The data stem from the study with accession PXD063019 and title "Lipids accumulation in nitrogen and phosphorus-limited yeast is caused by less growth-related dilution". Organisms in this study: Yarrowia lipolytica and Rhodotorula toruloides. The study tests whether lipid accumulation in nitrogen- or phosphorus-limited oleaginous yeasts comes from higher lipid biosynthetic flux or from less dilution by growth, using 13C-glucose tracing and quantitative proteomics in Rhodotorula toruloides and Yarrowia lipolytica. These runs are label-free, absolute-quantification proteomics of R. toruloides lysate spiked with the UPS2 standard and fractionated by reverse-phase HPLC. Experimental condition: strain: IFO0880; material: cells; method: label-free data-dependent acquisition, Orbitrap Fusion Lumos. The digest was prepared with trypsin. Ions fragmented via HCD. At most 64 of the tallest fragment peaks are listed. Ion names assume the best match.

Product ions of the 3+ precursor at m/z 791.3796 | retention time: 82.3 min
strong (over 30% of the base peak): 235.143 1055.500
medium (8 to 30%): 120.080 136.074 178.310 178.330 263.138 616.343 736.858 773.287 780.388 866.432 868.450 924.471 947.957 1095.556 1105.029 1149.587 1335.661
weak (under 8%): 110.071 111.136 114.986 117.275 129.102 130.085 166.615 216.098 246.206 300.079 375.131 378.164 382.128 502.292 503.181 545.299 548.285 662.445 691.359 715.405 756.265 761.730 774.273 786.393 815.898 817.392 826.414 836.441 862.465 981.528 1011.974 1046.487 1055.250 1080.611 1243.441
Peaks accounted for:
- y4, 545.299
- y5 +A, 616.343
- y6 +V, 715.405
- y7 +F, 862.465
- y10 +GTE, 1149.587
- y11 +W, 1335.661
- y12^2+ +H, 736.858
- y13^2+ +S, 780.388
- y14^2+ +A, 815.898
- y15^2+ +T, 866.432
- y16^2+ +Y, 947.957
- y17^2+ +Q, 1011.974
- y18^2+ +S, 1055.500
- y19^2+ +V, 1105.029
- b2 +YV, 263.138
- y18-H2O^2+, 1046.487
- a2, 235.143
- SQ internal, 216.098
- TEF internal, 378.164
- immonium H, 110.071
- immonium F, 120.080
- immonium Y, 136.074
Proposed sequence: YVSQYTASHWGTEFVAELQR (confident, 99%)
PTMs: none | Calculated mass: 2371.1233 Da | Share of listed intensity explained: 60% | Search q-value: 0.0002 | Stretches of unproven order: G11-E13, E17-R20